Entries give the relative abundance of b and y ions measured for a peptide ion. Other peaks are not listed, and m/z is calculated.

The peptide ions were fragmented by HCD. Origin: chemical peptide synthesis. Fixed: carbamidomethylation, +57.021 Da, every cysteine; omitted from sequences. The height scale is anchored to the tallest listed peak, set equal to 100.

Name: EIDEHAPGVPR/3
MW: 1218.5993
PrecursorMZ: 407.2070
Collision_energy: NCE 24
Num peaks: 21
136.589 6 y2^2
175.119 6 y1
186.124 1 y3^2
243.134 1 b2
263.161 18 y5^2
272.172 52 y2
298.679 1 y6^2
312.635 1 b5^2
348.153 1 b6^2
367.209 23 y7^2
371.240 4 y3
428.262 21 y4
431.730 11 y8^2
489.244 100 y9^2
525.314 69 y5
545.786 4 y10^2
596.352 19 y6
624.262 1 b5
695.299 1 b6
733.410 1 y7
849.374 1 b8

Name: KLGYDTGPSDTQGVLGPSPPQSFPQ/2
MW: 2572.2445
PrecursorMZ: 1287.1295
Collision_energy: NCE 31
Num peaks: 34
147.076 10 y1
242.186 1 b2
244.129 98 y2
299.208 1 b3
391.198 14 y3
462.271 2 b4
478.230 2 y4
577.298 7 b5
606.288 1 y5
678.346 4 b6
703.341 9 y6
735.367 4 b7
766.883 1 b15^2
795.394 1 b16^2
800.394 100 y7
887.426 2 y8
887.436 2 b18^2
919.452 3 b9
984.479 9 y9
984.489 9 b20^2
1034.479 9 b10
1041.500 24 y10
1048.518 1 b21^2
1092.034 2 b22^2
1135.527 3 b11
1154.584 8 y11
1165.569 2 b23^2
1263.585 6 b12
1310.674 2 y13
1320.607 3 b13
1419.675 14 b14
1532.759 17 b15
1589.781 6 b16
1773.865 5 b18

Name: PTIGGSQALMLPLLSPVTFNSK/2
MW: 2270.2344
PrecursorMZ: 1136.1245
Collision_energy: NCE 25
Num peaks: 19
199.108 6 b2
234.145 5 y2
312.192 5 b3
348.188 11 y3
596.304 7 y5
641.325 8 b7
695.372 5 y6
792.425 30 y7
825.446 22 b9
879.457 26 y8
956.487 32 b10
992.541 12 y9
1069.571 59 b11
1202.678 100 y11
1315.762 25 y12
1392.792 12 b14
1446.802 20 y13
1479.824 8 b15
1559.887 31 y14

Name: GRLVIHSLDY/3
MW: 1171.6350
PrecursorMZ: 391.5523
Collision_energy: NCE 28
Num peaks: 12
182.081 100 y1
214.130 1 b2
297.108 2 y2
327.214 2 b3
338.716 26 b6^2
382.232 33 b7^2
426.282 6 b4
438.774 6 b8^2
496.288 76 b9^2
539.366 25 b5
676.425 8 b6
763.457 2 b7

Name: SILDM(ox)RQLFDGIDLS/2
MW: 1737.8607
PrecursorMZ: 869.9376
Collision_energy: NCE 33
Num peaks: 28
106.050 1 y1
201.123 100 b2
219.134 15 y2
314.207 8 b3
334.161 3 y3
429.234 6 b4
430.718 6 b7^2
447.245 1 y4
487.260 7 b8^2
560.795 2 b9^2
576.270 1 b5
618.308 7 b10^2
646.819 11 b11^2
703.361 1 b12^2
732.371 8 b6
760.874 2 b13^2
766.362 2 y7
860.429 18 b7
973.514 36 b8
1120.582 31 b9
1163.605 2 y10
1235.609 19 b10
1292.630 27 b11
1310.641 3 y11
1405.714 9 b12
1425.668 3 y12
1520.741 17 b13
1538.752 2 y13

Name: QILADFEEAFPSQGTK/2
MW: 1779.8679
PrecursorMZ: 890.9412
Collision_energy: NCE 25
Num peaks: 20
147.113 23 y1
242.150 35 b2
305.182 10 y3
355.234 15 b3
426.271 7 b4
520.273 4 y5
541.298 11 b5
617.325 100 y6
688.366 9 b6
764.394 41 y7
817.409 7 b7
835.431 28 y8
946.452 7 b8
964.473 27 y9
1017.489 12 b9
1093.516 31 y10
1164.557 12 b10
1240.584 18 y11
1355.611 31 y12
1426.649 26 y13

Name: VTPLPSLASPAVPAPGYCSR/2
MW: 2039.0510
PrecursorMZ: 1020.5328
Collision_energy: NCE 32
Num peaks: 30
175.119 2 y1
201.123 5 b2
262.151 2 y2
298.176 16 b3
411.260 5 b4
422.182 3 y3
508.313 4 b5
587.787 2 y11^2
708.429 2 b7
739.319 20 y6
779.466 2 b8
810.356 2 y7
815.406 16 y16^2
866.498 3 b9
871.948 1 y17^2
907.409 100 y8
920.475 4 y18^2
970.999 2 y19^2
1006.477 8 y9
1034.588 2 b11
1077.515 5 y10
1133.656 2 b12
1174.567 90 y11
1261.599 48 y12
1332.636 41 y13
1445.721 8 y14
1532.753 7 y15
1629.805 56 y16
1742.889 2 y17
1839.942 4 y18

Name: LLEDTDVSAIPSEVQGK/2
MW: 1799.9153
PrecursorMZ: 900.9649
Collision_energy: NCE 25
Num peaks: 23
147.113 2 y1
204.134 5 y2
227.175 10 b2
332.193 6 y3
356.218 3 b3
431.261 5 y4
471.245 4 b4
572.293 4 b5
647.336 2 y6
687.320 10 b6
744.389 100 y7
786.388 13 b7
857.473 17 y8
873.420 5 b8
928.510 16 y9
944.457 12 b9
1015.542 41 y10
1057.541 12 b10
1114.610 8 y11
1229.637 9 y12
1330.685 4 y13
1445.712 6 y14
1574.754 4 y15

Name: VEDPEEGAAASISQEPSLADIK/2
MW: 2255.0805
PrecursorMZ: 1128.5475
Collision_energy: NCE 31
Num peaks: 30
147.113 10 y1
229.118 7 b2
260.197 22 y2
344.145 14 b3
375.224 17 y3
441.198 4 b4
446.261 18 y4
559.345 6 y5
570.241 9 b5
646.377 4 y6
699.283 17 b6
743.430 100 y7
756.305 7 b7
827.342 21 b8
872.472 18 y8
898.379 17 b9
956.979 13 y19^2
969.416 13 b10
1000.531 9 y9
1014.492 3 y20^2
1056.448 3 b11
1087.563 52 y10
1169.532 3 b12
1200.647 18 y11
1287.679 40 y12
1358.716 29 y13
1429.753 23 y14
1500.790 7 y15
1557.812 17 y16
1686.854 6 y17

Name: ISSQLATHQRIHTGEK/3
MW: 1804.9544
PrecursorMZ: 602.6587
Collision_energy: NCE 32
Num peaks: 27
147.113 20 y1
201.123 29 b2
276.155 2 y2
288.155 2 b3
333.177 8 y3
416.214 6 b4
434.225 13 y4
484.767 2 y8^2
529.298 4 b5
553.297 10 y9^2
571.283 11 y5
603.821 14 y10^2
639.339 45 y11^2
684.367 2 y6
686.876 9 b12^2
695.881 44 y12^2
759.910 16 y13^2
803.426 73 y14^2
830.432 5 b15^2
838.442 25 b8
840.469 3 y7
846.942 100 y15^2
968.527 5 y8
1105.586 5 y9
1122.601 2 b10
1206.634 3 y10
1277.671 3 y11

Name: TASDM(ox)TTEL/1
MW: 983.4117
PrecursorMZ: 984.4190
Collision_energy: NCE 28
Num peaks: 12
173.092 13 b2
260.124 8 b3
261.145 10 y2
362.192 13 y3
375.151 44 b4
463.240 14 y4
522.186 100 b5
610.275 30 y5
623.234 62 b6
724.282 50 b7
812.334 20 y7
853.324 76 b8

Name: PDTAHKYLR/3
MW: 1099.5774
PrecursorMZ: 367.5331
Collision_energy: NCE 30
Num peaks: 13
175.119 60 y1
213.087 20 b2
288.203 25 y2
314.135 18 b3
358.714 65 y5^2
385.172 12 b4
394.232 34 y6^2
444.756 29 y7^2
451.266 98 y3
502.270 100 y8^2
579.361 72 y4
716.420 23 y5
787.457 16 y6